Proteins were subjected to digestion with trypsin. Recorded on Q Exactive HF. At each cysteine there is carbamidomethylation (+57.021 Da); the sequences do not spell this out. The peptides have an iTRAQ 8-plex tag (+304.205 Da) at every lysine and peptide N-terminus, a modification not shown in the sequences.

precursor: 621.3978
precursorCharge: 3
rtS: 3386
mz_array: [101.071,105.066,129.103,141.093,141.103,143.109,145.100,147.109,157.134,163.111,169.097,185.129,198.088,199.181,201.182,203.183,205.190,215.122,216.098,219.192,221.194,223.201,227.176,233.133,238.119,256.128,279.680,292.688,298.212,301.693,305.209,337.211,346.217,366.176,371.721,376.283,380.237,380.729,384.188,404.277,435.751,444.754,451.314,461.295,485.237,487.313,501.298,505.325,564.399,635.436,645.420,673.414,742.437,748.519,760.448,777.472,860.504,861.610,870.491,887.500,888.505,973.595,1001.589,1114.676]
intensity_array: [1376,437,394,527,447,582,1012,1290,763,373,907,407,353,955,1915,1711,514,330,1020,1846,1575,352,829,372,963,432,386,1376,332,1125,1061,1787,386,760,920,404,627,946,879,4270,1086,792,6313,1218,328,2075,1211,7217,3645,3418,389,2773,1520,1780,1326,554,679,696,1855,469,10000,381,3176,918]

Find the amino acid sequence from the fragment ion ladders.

Neutral mass 1861.172 Da (precursor m/z 621.3978, 3+).

The y series is read from the C-terminus and starts from water plus a proton (19.018):
y1 451.314: +432.296 = K(+304.21)
y2 564.399: +113.085 = L/I
y3 635.436: +71.037 = A
y4 748.519: +113.083 = L/I
y5 861.610: +113.091 = L/I
Intact peptide (MH+) less the final y ion: 1000.57 = residues left unassigned

From the N-terminus, the b series, with one proton (1.007) as its origin:
b1 404.277: +403.270 = V with the terminal +304.21
b2 505.325: +101.048 = T
b4 673.414: +168.089 = a gap (could be A + P, in either order)
b5 760.448: +87.034 = S
b6 888.505: +128.057 = Q
b7 1001.589: +113.084 = L/I
b8 1114.676: +113.087 = L/I

Combined: VT{168.089}SQLLLALK. These steps give only the mass of each gap. L is written for L/I.

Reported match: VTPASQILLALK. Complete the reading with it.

Gap 168.089 -> PA (168.090)
Peptide mass: 1861.186 Da (calculated).

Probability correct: 0.99
Marked peaks: 101.07 is immonium Q | 141.10 is internal PA-CO | 157.13 is internal LA-CO | 169.10 is internal PA | 185.13 is internal LA | 198.09 is internal SQ-H2O | 199.18 is internal IL-CO | 216.10 is internal SQ | 227.18 is internal IL | 238.12 is internal PAS-H2O | 256.13 is internal PAS | 298.21 is internal LLA | 305.21 is cleaved tag | 376.28 is a1 | 384.19 is internal PASQ | 404.28 is b1 | 451.31 is y1 | 487.31 is b2-H2O | 505.33 is b2 | 564.40 is y2 | 635.44 is y3 | 645.42 is a4 | 673.41 is b4 | 742.44 is b5-H2O | 748.52 is y4 | 760.45 is b5 | 860.50 is a6 | 861.61 is y5 | 870.49 is b6-H2O | 888.51 is b6 | 973.60 is a7 | 1001.59 is b7 | 1114.68 is b8